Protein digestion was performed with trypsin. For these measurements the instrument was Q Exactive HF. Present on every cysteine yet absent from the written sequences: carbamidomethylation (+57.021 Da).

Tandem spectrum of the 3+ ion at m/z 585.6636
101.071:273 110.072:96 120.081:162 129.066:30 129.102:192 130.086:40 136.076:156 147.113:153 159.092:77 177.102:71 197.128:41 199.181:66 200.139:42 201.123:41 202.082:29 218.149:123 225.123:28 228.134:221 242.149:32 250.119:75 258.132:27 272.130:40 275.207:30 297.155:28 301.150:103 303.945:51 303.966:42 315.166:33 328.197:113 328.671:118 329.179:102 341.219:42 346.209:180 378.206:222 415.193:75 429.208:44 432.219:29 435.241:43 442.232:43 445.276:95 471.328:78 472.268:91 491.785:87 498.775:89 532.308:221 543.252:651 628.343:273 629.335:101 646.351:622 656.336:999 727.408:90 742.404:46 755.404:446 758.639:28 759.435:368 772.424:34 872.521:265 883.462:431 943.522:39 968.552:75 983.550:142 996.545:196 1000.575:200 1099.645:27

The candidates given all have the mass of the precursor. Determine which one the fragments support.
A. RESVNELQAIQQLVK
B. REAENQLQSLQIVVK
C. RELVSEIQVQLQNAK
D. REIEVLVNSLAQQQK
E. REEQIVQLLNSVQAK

Best fit: E
The b and y ion matches total 2 for A, 2 for B, 3 for C, 1 for D and 21 for E.

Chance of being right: 99%
Peak identities: 147.113 is y1; 218.149 is y2; 346.209 is y3; 445.276 is y4; 532.308 is y5; 646.351 is y6; 759.435 is y7; 872.521 is y8; 1000.575 is y9; 1099.645 is y10; 415.193 is b3; 543.252 is b4; 272.130 is b4++; 656.336 is b5; 328.671 is b5++; 755.404 is b6; 378.206 is b6++; 883.462 is b7; 442.232 is b7++; 996.545 is b8; 498.775 is b8++; 129.102 is y1-H2O; 130.086 is y1-NH3; 200.139 is y2-H2O; 201.123 is y2-NH3; 328.197 is y3-H2O; 329.179 is y3-NH3; 628.343 is y6-H2O; 315.166 is y6-NH3++; 742.404 is y7-NH3; 983.550 is y9-NH3; 491.785 is y9-H2O++; 727.408 is a6; 968.552 is a8; 202.082 is internal NS; 228.134 is internal VQ; 242.149 is internal QI; 301.150 is internal NSV; 341.219 is internal QIV; 429.208 is internal NSVQ; 101.071 is immonium Q